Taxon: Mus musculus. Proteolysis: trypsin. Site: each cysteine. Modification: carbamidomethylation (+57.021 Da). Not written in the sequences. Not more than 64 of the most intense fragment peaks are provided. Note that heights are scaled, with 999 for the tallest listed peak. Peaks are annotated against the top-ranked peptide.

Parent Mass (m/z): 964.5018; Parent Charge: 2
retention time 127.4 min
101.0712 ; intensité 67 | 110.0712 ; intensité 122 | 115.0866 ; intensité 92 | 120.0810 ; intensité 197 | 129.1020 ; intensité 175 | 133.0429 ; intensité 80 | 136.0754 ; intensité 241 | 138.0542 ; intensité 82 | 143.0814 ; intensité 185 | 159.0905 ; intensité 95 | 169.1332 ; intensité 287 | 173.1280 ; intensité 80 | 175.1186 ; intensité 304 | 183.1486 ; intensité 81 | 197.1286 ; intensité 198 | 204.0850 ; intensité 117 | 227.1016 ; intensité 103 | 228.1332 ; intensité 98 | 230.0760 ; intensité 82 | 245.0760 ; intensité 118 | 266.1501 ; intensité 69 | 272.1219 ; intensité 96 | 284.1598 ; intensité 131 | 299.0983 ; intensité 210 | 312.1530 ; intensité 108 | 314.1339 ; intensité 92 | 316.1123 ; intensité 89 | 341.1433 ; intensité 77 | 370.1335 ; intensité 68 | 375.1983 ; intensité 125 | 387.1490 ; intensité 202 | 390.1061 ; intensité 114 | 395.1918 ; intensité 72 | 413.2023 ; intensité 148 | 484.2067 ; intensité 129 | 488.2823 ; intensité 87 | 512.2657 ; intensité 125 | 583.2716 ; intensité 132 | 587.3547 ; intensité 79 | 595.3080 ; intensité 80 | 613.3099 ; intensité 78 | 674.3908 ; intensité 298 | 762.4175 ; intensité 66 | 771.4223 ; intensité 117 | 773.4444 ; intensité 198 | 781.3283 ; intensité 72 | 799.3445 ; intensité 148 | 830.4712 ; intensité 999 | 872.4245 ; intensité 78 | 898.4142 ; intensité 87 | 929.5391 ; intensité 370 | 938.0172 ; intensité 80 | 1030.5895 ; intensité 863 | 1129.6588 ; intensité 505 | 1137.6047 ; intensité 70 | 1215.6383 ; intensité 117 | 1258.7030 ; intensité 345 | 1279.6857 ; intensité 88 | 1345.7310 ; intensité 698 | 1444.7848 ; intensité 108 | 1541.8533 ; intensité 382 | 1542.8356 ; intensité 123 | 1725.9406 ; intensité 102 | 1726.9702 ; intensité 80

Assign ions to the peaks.
y1 +R 175.1186
y3 +AE 375.1983
y4 +L 488.2823
y5 +V 587.3547
y6 +S 674.3908
y7 +V 773.4444
y8 +G 830.4712
y9 +V 929.5391
y10 +T 1030.5895
y11 +V 1129.6588
y12 +E 1258.7030
y13 +S 1345.7310
y14 +V 1444.7848
y15 +P 1541.8533
y15^2 771.4223
b2 +AA 143.0814
b3 +E 272.1219
b4 +D 387.1490
b5 +P 484.2067
b6 +V 583.2716
b8 +SE 799.3445
b9 +V 898.4142
y15-18^2 762.4175
b8-18 781.3283
a2 115.0866
PV-28 internal 169.1332
PV internal 197.1286
ED internal 245.0760
PVS-18 internal 266.1501
PVS internal 284.1598
DPV internal 312.1530
AED internal 316.1123
PVSE internal 413.2023

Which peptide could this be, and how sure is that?
AAEDPVSEVTVGVSVLAER (prob. 0.99)

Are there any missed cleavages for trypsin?
None were missed.